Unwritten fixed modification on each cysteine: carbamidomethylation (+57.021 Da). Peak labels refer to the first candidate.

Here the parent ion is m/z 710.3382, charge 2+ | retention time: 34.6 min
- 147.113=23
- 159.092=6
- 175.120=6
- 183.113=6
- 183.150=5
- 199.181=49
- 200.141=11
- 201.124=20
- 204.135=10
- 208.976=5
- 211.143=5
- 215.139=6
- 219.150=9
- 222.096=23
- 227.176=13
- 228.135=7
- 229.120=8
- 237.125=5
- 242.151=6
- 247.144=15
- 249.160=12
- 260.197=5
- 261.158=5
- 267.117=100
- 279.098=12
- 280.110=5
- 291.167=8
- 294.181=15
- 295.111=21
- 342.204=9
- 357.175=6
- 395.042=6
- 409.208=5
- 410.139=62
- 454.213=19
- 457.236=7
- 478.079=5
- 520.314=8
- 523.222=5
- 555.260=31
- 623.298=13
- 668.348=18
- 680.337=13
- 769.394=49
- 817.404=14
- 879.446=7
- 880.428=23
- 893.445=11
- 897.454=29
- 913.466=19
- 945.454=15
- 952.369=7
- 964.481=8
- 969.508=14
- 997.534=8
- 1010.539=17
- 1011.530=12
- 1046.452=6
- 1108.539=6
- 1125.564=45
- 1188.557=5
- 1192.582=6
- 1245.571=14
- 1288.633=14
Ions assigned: 147.11 y1 | 201.12 DL-28 internal | 215.14 TL internal | 229.12 DL internal | 242.15 LQ internal | 267.12 a2 | 279.10 YD internal | 294.18 y2 | 295.11 b2 | 357.18 DLQ internal | 410.14 b3 | 454.21 y3 | 523.22 b4 | 555.26 y4 | 668.35 y5 | 769.39 y6 | 879.45 y7-18 | 880.43 y7-17 | 897.45 y7 | 1010.54 y8 | 1108.54 y9-17 | 1125.56 y9 | 1288.63 y10
Shortlist:
  MYDLQTLTCFK [0.99]
Mass error: +3.1 ppm
Precursor neutral mass: 1418.662 Da
Order not fixed by the main ion series: none

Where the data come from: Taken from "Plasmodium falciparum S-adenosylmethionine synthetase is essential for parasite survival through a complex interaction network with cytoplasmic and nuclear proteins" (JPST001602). Sample conditions: organism: Plasmodium falciparum; strain: NF54; extract: streptavidin pull-down of biotinylated proteins; method: nanoLC-MS/MS Orbitrap Exploris 480 DDA positive mode. The proteins underwent trypsin digestion. The fragments were produced by HCD.